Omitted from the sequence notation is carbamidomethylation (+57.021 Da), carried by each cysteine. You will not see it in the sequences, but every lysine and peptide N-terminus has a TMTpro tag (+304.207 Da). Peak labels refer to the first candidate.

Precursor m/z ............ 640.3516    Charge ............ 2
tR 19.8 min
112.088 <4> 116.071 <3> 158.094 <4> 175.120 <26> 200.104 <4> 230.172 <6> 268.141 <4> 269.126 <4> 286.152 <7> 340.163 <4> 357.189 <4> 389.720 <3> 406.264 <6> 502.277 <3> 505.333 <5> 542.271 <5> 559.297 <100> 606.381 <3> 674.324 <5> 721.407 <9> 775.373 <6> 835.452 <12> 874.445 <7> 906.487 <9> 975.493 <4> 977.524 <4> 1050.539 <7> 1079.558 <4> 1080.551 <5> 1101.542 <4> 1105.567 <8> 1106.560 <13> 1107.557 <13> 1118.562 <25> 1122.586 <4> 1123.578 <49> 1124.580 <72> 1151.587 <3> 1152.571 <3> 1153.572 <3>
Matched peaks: imm. R-NH3 at 112.088, y1-NH3 at 158.094, y1 at 175.120, internal AQ at 200.104, y2-NH3 at 286.152, y3-NH3 at 357.189, b1 at 406.264, y5 at 502.277, b2 at 505.333, y6-NH3 at 542.271, y6 at 559.297, b3 at 606.381, y7 at 674.324, b4 at 721.407, y8 at 775.373, b6 at 835.452, y9 at 874.445, b7 at 906.487, b8 at 977.524
Sequence: TVTDGGAAQR (prob. 99%)
PTMs: only the fixed ones
Formula: C46[13C]7H91N15[15N]2O19
Monoisotopic mass: 1278.6853 Da
Error: +2.6 ppm
Intensity explained: 48%
Bond coverage: 9 of 9
Protein match: Neurabin-1 (Ppp1r9a, H3BJD6)
Protein positions: 539-548
Order not shown by the fragments: none

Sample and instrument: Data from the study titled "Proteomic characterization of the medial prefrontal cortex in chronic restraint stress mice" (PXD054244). The specimen is from Mus musculus. Experimental condition: material: medial prefrontal cortex. Protease for the digest: trypsin. Recorded on Orbitrap Fusion Lumos.